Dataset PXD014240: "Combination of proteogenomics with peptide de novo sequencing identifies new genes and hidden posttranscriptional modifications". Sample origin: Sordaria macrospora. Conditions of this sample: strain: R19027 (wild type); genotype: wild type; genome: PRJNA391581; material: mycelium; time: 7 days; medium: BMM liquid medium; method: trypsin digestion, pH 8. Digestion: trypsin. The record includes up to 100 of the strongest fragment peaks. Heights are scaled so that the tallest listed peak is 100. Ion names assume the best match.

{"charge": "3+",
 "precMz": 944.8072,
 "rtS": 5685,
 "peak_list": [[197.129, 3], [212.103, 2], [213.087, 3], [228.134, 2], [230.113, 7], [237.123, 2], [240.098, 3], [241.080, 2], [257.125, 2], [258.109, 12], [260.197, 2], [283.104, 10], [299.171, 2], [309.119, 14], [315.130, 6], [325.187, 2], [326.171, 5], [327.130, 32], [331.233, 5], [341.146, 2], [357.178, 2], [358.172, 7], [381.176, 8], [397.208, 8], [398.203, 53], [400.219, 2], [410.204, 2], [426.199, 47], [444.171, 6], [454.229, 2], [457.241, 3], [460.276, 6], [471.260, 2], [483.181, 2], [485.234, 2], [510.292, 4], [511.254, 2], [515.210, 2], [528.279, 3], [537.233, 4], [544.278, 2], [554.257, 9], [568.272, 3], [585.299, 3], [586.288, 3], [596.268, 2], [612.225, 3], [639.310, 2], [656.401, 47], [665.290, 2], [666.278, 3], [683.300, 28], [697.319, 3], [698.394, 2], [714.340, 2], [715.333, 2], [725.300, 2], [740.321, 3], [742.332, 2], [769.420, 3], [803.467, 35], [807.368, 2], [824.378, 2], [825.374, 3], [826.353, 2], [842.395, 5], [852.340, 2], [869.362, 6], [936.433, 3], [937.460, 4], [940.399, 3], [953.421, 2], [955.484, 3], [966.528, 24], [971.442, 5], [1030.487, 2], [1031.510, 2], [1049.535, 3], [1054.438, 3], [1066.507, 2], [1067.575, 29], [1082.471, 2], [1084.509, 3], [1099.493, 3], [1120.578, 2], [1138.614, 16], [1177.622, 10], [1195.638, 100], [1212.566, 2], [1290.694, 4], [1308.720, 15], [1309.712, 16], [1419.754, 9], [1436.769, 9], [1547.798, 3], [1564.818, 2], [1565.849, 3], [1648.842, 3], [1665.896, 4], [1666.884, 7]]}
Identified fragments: 260.197 -> y2, 331.233 -> y3, 460.276 -> y4, 656.401 -> y6, 803.467 -> y7, 966.528 -> y8, 1067.575 -> y9, 1138.614 -> y10, 1195.638 -> y11, 1308.720 -> y12, 1436.769 -> y13, 1665.896 -> y15, 213.087 -> b2, 327.130 -> b3, 426.199 -> b4, 554.257 -> b5, 683.300 -> b6, 740.321 -> b7, 869.362 -> b8, 940.399 -> b9, 1054.438 -> b11, 1177.622 -> y11-H2O, 1419.754 -> y13-NH3, 1547.798 -> y14-NH3, 309.119 -> b3-H2O, 537.233 -> b5-NH3, 665.290 -> b6-H2O, 666.278 -> b6-NH3, 852.340 -> b8-NH3, 398.203 -> a4, 197.129 -> internal PV, 212.103 -> internal TQ-H2O, 228.134 -> internal VQ, 230.113 -> internal TQ, 240.098 -> internal QE-H2O, 257.125 -> internal QQ, 258.109 -> internal QE, 299.171 -> internal QIG, 315.130 -> internal QEG, 326.171 -> internal PVE, 357.178 -> internal VQE, 358.172 -> internal TQQ, 397.208 -> internal PVEA, 400.219 -> internal GITQ, 444.171 -> internal QEGE, 471.260 -> internal ITQQ, 510.292 -> internal PVEAI, 1309.712 -> y12 isotope
Match: [-17.0265]-QTNVQEGEAGGITQQIGATYFPVEAIK [high]
Mods: cyclisation to pyroglutamate on the N-terminus
Monoisotopic mass: 2831.3978 Da
Mass error: +0.7 ppm
Explained intensity: 81%
Cleavages seen: 21 of 26
Protein: Eukaryotic translation initiation factor 5B (SMACR_01718, A0A8S9A5E6)
Position in protein: 528-554
Organism: Sordaria macrospora
Measured neutral mass: 2831.400 Da